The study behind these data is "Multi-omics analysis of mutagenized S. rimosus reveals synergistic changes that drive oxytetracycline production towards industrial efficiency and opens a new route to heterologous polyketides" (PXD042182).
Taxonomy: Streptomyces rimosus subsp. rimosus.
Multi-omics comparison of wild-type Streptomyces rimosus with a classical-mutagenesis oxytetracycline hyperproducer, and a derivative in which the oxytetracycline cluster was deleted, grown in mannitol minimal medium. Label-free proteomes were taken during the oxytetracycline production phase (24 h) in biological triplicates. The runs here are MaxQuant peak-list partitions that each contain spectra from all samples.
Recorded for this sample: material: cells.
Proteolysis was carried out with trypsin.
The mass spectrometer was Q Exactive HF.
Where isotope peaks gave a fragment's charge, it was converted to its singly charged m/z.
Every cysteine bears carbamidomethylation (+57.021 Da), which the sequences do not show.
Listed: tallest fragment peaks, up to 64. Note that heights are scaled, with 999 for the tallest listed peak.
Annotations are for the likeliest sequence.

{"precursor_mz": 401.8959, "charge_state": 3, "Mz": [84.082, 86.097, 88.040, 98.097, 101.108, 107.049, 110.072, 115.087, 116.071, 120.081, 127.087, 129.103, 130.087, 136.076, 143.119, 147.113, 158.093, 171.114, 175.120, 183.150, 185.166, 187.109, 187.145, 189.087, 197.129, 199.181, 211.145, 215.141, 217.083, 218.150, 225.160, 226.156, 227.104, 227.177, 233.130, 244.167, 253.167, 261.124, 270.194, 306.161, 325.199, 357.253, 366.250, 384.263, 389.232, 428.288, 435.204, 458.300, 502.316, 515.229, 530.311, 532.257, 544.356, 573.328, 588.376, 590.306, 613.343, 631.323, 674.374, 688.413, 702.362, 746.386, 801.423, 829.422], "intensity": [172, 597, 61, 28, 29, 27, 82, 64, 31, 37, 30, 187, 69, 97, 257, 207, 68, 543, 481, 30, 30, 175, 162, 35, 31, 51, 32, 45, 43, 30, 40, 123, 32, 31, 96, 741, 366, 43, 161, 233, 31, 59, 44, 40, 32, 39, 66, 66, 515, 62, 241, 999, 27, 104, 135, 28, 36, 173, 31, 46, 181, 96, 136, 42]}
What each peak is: 147.11: y1, 244.17: y2, 357.25: y3, 458.30: y4, 573.33: y5, 674.37: y6, 270.19: b2, 530.31: b4, 746.39: b6, 129.10: y1-H2O, 130.09: y1-NH3, 226.16: y2-H2O, 253.17: b2-NH3, 127.09: b2-NH3++, 175.12: b3-H2O++, 613.34: b5-H2O, 829.42: b7-H2O, 502.32: a4, 84.08: immonium K-NH3, 86.10: immonium L/I, 88.04: immonium D, 101.11: immonium K, 136.08: immonium Y
Candidate: LRPYTDTLPK, high
Theoretical neutral mass: 1202.6659 Da
Precursor mass error: -0.0 ppm
Explained intensity: 51%
Backbone bonds with an ion: 7 of 9
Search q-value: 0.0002
Precursor neutral mass: 1202.666 Da